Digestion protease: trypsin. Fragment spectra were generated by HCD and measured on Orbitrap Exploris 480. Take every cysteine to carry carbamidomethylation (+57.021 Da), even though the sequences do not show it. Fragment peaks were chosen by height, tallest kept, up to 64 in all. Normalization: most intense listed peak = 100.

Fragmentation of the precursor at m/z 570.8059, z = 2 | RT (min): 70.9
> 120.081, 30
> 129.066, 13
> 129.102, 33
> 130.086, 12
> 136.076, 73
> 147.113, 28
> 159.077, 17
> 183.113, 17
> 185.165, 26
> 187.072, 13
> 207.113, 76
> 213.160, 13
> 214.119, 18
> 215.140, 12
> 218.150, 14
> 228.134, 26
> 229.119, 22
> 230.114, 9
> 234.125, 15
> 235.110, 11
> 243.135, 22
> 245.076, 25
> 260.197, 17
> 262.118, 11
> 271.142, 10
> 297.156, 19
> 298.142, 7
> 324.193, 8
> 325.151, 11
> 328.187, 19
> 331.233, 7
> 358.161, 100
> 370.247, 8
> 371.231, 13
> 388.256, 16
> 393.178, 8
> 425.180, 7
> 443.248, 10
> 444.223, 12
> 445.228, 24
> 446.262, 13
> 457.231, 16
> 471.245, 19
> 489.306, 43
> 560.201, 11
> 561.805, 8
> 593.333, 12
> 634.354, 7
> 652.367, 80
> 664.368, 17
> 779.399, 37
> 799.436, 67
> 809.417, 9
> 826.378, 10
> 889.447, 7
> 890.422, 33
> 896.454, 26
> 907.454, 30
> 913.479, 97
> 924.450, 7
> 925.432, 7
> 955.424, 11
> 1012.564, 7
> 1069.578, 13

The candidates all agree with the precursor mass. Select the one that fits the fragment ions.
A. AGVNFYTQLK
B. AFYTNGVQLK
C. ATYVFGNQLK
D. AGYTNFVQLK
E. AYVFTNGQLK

A - AGVNFYTQLK. b and y ions matched: 10 for A, 4 for B, 4 for C, 7 for D and 5 for E.

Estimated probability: 99%
Ions assigned:
120.081: imm F
129.066: b2
129.102: y1-H2O
130.086: y1-NH3
136.076: imm Y
147.113: y1
214.119: VN internal
228.134: b3
230.114: TQ internal
234.125: NF-CO internal
260.197: y2
262.118: NF internal
271.142: GVN internal
325.151: b4-NH3
370.247: y3-H2O
371.231: y3-NH3
388.256: y3
393.178: YTQ internal
425.180: NFY internal
489.306: y4
561.805: precursor-H2O 2+
634.354: y5-H2O
652.367: y5
799.436: y6
896.454: y7-NH3
913.479: y7
1069.578: y9